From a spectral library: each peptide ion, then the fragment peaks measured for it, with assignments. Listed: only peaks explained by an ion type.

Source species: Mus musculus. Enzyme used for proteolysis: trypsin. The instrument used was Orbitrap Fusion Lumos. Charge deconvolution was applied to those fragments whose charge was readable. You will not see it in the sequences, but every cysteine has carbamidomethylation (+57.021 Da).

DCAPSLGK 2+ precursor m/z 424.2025
(129.102,19%) (y1-18)
(130.086,9%) (y1-17)
(133.043,12%) (immonium C(cam))
(147.113,20%) (y1)
(186.124,10%) (y2-18)
(187.107,2%) (y2-17)
(204.134,41%) (y2)
(238.119,9%) (internal APS-18)
(248.070,18%) (a2)
(256.129,14%) (internal APS)
(276.065,31%) (b2)
(280.166,16%) (internal PSL-18)
(298.176,10%) (internal PSL)
(317.219,35%) (y3)
(355.198,9%) (internal PSLG)
(369.214,6%) (internal APSL)
(386.240,6%) (y4-18)
(404.251,29%) (y4)
(483.293,9%) (y5-18)
(501.303,100%) (y5)
(554.329,8%) (y6-18)
(572.340,54%) (y6)
(714.355,3%) (y7-18)
Posterior probability: 0.99